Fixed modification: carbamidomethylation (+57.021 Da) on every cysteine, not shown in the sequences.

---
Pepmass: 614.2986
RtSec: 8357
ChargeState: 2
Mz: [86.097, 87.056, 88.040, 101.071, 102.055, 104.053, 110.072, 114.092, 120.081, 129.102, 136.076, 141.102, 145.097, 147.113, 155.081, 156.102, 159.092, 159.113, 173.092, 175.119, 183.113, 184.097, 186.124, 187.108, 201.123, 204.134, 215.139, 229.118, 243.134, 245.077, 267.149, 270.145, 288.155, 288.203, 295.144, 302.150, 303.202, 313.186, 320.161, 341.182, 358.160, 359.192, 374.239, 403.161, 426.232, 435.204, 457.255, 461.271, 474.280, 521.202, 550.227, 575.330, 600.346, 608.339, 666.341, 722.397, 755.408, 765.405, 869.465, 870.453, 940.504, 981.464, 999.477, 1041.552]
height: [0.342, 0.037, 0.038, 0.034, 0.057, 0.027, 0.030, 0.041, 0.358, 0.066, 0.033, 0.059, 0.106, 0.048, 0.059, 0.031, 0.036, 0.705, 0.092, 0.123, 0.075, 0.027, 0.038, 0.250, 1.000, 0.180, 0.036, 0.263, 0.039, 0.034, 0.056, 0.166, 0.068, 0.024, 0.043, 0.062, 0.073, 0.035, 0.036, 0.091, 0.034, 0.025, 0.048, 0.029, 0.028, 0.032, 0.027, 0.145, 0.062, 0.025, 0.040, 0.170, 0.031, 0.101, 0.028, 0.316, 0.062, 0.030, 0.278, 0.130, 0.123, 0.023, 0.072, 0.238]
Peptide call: DLEDFFSAVGK
Assignment confidence: 0.99
Could also be: none in contention
Mods: none; Molecular formula: C56H82N12O19; Calculated monoisotopic mass: 1226.5819 Da; Error: +0.6 ppm; Matched intensity: 49%; Backbone bonds with an ion: 9 of 10; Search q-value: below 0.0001; Protein match: RNA binding motif protein 39b (LOC127377285, A0A8C4HCT9); Residues: 118-128; Taxon: Dicentrarchus labrax; Observed mass: 1226.583 Da; Residues whose order the peaks leave open: D1-L2
Ion assignments: 86.097 = immonium L/I, 88.040 = a1, 102.055 = immonium E, 120.081 = immonium F, 129.102 = y1-H2O, 147.113 = y1, 186.124 = y2-H2O, 187.108 = y2-NH3, 201.123 = a2, 204.134 = y2, 215.139 = int. LE-CO, 229.118 = b2, 243.134 = int. LE, 245.077 = int. ED, 267.149 = int. FF-CO, 295.144 = int. FF, 303.202 = y3, 358.160 = b3, 374.239 = y4, 461.271 = y5, 608.339 = y6, 755.408 = y7, 981.464 = y9-H2O, 999.477 = y9

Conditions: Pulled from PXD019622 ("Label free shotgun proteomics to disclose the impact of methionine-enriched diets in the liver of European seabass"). Taxonomy: Dicentrarchus labrax. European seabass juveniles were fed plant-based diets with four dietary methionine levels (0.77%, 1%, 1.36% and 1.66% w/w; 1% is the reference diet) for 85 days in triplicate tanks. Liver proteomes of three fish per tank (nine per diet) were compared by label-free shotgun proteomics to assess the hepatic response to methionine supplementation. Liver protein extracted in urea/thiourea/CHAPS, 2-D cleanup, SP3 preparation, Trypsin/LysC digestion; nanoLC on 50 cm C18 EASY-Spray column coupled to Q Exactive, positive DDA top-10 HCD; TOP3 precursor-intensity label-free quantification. Recorded for this sample: material: liver; time: 85 days of feeding. The digest was prepared with trypsin. The peptides were measured on Q Exactive.